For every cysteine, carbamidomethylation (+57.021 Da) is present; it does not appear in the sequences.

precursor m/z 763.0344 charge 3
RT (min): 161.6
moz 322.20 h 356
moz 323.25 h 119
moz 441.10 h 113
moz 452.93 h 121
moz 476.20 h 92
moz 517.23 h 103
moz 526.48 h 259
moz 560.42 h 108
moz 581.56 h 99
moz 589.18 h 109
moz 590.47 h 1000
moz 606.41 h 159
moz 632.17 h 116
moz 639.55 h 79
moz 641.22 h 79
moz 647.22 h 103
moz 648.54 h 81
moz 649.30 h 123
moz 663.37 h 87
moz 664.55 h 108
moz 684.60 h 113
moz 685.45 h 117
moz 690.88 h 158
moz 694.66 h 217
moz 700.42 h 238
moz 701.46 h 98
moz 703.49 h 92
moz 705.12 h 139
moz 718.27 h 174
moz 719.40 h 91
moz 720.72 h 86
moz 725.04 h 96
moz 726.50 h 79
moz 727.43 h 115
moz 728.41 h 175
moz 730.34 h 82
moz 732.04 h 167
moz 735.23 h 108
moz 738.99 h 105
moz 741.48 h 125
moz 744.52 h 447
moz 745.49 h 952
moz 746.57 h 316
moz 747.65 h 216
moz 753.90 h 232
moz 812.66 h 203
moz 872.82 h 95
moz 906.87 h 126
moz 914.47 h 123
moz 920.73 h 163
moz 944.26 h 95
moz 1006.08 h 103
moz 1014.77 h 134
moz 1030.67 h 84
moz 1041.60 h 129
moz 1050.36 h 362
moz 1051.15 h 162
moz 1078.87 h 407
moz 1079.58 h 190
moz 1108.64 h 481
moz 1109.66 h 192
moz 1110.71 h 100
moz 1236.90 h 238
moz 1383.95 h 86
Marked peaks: y_5 (476.20), y_7 (664.55), y_11 (1108.64), b_7 2+ (452.93), b_8 2+ (526.48), b_9 2+ (590.47), b_13 2+ (812.66), b_15 2+ (906.87), b_17 2+ (1014.77), b_18 2+ (1050.36), b_19 2+ (1078.87), y_11 M+1 (1109.66)
Peptide: FRCPETLFQPSFIGMESAGI 0.85
Calculated mass: 2286.0813 Da
Matched intensity: 30%
Bond coverage: 8 of 19
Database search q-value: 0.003
Neutral mass: 2286.081 Da

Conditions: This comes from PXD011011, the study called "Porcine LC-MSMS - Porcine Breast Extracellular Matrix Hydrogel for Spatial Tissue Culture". Derived from Sus scrofa domesticus. The sample: material: decellularized breast fatty tissue extracellular matrix. Peptides were generated by digestion with trypsin. Instrument = LTQ Orbitrap Elite. Fragment tolerance: 0.5 m/z.